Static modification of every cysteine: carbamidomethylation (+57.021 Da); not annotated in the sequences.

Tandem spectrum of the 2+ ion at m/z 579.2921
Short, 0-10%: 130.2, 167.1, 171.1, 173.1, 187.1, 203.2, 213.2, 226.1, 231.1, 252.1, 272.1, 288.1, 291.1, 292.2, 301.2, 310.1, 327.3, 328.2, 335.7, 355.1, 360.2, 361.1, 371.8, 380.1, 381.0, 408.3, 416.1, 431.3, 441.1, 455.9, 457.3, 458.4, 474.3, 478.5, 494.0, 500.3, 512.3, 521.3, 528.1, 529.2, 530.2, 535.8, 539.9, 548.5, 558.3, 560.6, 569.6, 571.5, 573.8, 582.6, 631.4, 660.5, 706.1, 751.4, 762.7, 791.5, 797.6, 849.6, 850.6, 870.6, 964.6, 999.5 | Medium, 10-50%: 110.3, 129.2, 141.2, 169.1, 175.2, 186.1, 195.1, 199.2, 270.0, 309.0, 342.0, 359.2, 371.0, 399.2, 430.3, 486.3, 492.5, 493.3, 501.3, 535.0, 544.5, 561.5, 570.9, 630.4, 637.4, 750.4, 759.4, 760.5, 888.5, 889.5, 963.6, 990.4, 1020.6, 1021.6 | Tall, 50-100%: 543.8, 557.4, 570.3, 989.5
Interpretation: APTEEEAAALR
Confidence: high
Molecular formula: C48H80N14O19 | Monoisotopic mass: 1156.5724 Da | Precursor error: -2.4 ppm | Protein: Lysine--tRNA ligase (lysS, A0A2N9AQG4) | Taxon: Methylorubrum extorquens | Order not shown by the fragments: none
Peak identities: 141.2 is a2, 169.1 is b2, 175.2 is y1, 252.1 is b3-H2O, 270.0 is b3, 288.1 is y2, 359.2 is y3, 360.2 is y3 M+1, 399.2 is b4, 430.3 is y4, 431.3 is y4 M+1, 500.3 is a5, 501.3 is y5, 543.8 is y10++, 570.3 is p-H2O++, 630.4 is y6, 631.4 is y6 M+1, 759.4 is y7, 760.5 is y7 M+1, 888.5 is y8, 889.5 is y8 M+1, 989.5 is y9, 990.4 is y9 M+1

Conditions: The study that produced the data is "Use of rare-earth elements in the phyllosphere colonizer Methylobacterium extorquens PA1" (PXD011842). The sample was prepared from Methylorubrum extorquens PA1. The sample: strain: PA1; material: bacterial cells. Digestion was done with trypsin. Spectra from Orbitrap Fusion, fragmentation method HCD. The fragment scans are low resolution (about ±0.5 m/z).